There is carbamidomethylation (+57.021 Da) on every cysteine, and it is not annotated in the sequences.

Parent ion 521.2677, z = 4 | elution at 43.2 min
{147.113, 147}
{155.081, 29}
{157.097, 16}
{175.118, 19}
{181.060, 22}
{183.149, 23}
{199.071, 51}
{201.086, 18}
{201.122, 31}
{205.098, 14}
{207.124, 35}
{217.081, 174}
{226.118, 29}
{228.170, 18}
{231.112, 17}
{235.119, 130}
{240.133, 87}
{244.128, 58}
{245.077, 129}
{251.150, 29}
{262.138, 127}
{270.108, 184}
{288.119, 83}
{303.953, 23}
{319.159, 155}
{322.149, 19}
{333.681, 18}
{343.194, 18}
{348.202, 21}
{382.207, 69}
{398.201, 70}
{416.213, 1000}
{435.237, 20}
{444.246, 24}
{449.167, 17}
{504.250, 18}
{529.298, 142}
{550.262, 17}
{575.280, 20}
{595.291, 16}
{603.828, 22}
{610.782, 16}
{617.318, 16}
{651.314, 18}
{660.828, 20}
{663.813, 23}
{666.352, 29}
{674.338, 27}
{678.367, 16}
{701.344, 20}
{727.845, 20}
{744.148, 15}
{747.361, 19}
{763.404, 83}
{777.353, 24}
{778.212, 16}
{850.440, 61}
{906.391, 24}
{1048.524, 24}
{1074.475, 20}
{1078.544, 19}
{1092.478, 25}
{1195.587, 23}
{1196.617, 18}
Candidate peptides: {"VKDEFGAEKEVSPHIPGDK": "secure, 99%"}
Chemical formula: C92H144N24O31; Theoretical neutral mass: 2081.0429 Da; Precursor error: -0.6 ppm; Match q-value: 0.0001; Protein's organism: Felis catus; Observed mass: 2081.042 Da; Order not fixed by the main ion series: V1-K2, E4-A7, E10-V11
Interpreted peaks: 416.213 y4, 270.108 PGD internal, 217.081 DE-CO internal, 319.159 y3, 147.113 y1, 529.298 y5, 235.119 PH internal, 245.077 DE internal, 262.138 y2, 763.404 y7, 398.201 y4-H2O, 382.207 y7^2, 850.440 y8, 244.128 y2-H2O, 207.124 PH-CO internal, 666.352 y6, 251.150 HI internal, 155.081 PG internal, 444.246 KEVS internal, 603.828 y11^2, 348.202 PHI internal, 435.237 SPHI internal, 322.149 SPH internal, 1078.544 y10, 747.361 b7, 201.086 AE internal, 343.194 b3, 651.314 b12-H2O^2, 228.170 b2, 333.681 y6^2, 449.167 DEFG internal, 205.098 FG internal

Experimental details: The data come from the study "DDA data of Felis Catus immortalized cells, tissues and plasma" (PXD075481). Taxon: Felis catus. The sample: material: brain tissue; health: healthy. The sample was digested using trypsin. Spectra were acquired by HCD fragmentation; the instrument was Q Exactive HF.